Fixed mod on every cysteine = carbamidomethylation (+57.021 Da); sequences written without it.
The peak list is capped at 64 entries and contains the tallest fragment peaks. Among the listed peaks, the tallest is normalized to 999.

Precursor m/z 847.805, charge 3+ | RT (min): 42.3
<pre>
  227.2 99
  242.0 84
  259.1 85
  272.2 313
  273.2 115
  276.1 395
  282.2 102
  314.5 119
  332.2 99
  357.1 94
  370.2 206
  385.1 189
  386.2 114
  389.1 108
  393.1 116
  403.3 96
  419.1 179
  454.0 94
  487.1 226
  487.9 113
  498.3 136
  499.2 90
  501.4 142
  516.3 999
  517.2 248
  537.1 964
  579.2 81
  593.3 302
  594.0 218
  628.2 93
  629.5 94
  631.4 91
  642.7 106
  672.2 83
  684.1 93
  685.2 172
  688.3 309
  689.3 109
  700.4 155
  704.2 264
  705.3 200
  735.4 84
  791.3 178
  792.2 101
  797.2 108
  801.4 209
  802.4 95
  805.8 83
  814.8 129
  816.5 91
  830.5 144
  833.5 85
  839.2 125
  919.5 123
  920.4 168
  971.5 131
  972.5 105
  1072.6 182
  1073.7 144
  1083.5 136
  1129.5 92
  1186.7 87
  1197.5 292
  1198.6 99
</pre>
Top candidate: FQLAGHHPIALVGGATGLIGDPSGKK
Probability correct: 0.99
Calculated monoisotopic mass: 2540.3863 Da
Intensity explained: 47%
Protein: Tyrosine--tRNA ligase 1 (tyrS1, P22326)
Protein's organism: Bacillus subtilis
Measured neutral mass: 2540.393 Da
Order taken from the database: A4-H7, P8-I9, A10-L11, G13-T16, G17-L18, G24-K26
Interpreted peaks:
<pre>
  227.2 99 [unassigned]
  242.0 84 [unassigned]
  259.1 85 [unassigned]
  272.2 313 [unassigned]
  273.2 115 [unassigned]
  276.1 395 [b2]
  282.2 102 [unassigned]
  314.5 119 [unassigned]
  332.2 99 [y3]
  357.1 94 [unassigned]
  370.2 206 [unassigned]
  385.1 189 [unassigned]
  386.2 114 [unassigned]
  389.1 108 [b3]
  393.1 116 [unassigned]
  403.3 96 [unassigned]
  419.1 179 [y4]
  454.0 94 [unassigned]
  487.1 226 [unassigned]
  487.9 113 [unassigned]
  498.3 136 [unassigned]
  499.2 90 [unassigned]
  501.4 142 [b9++]
  516.3 999 [y5]
  517.2 248 [unassigned]
  537.1 964 [b10++ or y11++]
  579.2 81 [unassigned]
  593.3 302 [b11++]
  594.0 218 [unassigned]
  628.2 93 [unassigned]
  629.5 94 [y14++]
  631.4 91 [y6]
  642.7 106 [unassigned]
  672.2 83 [unassigned]
  684.1 93 [unassigned]
  685.2 172 [unassigned]
  688.3 309 [y7]
  689.3 109 [y7 isotope]
  700.4 155 [unassigned]
  704.2 264 [unassigned]
  705.3 200 [unassigned]
  735.4 84 [b15++ or y16++]
  791.3 178 [b7]
  792.2 101 [b7 isotope]
  797.2 108 [unassigned]
  801.4 209 [y8]
  802.4 95 [y8 isotope]
  805.8 83 [unassigned]
  814.8 129 [unassigned]
  816.5 91 [unassigned]
  830.5 144 [unassigned]
  833.5 85 [unassigned]
  839.2 125 [unassigned]
  919.5 123 [unassigned]
  920.4 168 [unassigned]
  971.5 131 [y10]
  972.5 105 [unassigned]
  1072.6 182 [y11 or b10]
  1073.7 144 [unassigned]
  1083.5 136 [unassigned]
  1129.5 92 [unassigned]
  1186.7 87 [unassigned]
  1197.5 292 [y25++]
  1198.6 99 [unassigned]
</pre>

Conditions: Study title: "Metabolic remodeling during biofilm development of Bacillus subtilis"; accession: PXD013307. This sample is of Bacillus subtilis subsp. subtilis NCIB 3610 = ATCC 6051 = DSM 10 origin. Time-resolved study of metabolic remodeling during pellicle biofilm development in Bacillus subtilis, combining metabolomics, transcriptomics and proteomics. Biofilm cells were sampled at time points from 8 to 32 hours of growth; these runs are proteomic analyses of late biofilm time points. Enzyme: trypsin. The experiment used HCD for fragmentation. Fragment masses are of low resolution, good to about 0.5 m/z.